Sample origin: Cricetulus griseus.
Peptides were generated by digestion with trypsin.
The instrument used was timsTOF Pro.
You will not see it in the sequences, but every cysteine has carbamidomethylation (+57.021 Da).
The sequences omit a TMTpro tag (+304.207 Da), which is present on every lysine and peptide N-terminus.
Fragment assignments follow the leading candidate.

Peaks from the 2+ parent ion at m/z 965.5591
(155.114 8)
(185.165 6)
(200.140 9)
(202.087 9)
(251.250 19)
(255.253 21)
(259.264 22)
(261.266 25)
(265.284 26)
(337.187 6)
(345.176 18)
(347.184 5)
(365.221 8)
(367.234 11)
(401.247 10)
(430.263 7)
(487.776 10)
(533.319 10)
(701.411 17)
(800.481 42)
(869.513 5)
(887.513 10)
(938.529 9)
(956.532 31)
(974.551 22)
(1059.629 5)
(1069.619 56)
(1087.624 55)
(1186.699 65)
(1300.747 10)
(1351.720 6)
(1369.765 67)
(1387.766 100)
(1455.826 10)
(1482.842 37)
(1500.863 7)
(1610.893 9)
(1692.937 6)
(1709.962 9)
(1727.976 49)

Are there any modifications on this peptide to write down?
Nope.

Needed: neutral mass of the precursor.
That works out to 1929.104 Da: (m/z − 1.00728) × 2.

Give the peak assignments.
b11 = 1387.766, b11-18 = 1369.765, b9 = 1186.699, b8-18 = 1069.619, b8 = 1087.624, b14 = 1727.976, b5 = 800.481, b12-18 = 1482.842, b7-18 = 956.532, b7 = 974.551, internal AVSS = 345.176, b4 = 701.411, b10 = 1300.747, b2 = 533.319, b6 = 887.513, b13-18 = 1610.893, b14-18 = 1709.962, b12 = 1500.863, y4 = 430.263, a8 = 1059.629, b6-18 = 869.513

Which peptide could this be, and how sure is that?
{"VEPAVSSIVNSIQVLA": "99%"}

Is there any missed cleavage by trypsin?
None were missed.

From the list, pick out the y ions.
y4.